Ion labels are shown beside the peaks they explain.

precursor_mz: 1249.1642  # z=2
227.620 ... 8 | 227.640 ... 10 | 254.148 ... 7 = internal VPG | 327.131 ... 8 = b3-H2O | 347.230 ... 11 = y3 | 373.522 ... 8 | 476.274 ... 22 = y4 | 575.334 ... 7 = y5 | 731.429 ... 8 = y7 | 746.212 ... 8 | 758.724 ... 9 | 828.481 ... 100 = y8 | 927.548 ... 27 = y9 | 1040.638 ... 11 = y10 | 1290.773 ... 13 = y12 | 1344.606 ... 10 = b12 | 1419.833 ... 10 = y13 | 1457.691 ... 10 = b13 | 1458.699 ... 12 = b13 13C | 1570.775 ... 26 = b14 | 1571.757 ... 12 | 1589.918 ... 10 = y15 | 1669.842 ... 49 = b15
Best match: ENTESLYAGLEHIIVPGVVESLK
Match confidence: 0.99
Matched intensity: 86%
Bond coverage: 11 of 22
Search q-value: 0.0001
Species: Myxococcus xanthus
Neutral mass: 2496.314 Da
Stretches of unproven order: E1-A8, G9-L10, G17-V18, S21-K23

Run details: Organism of origin: Myxococcus xanthus DK 1622. The sample: strain: DK1622 derivative. The digest was prepared with trypsin. Mass spectrometer used: Q Exactive.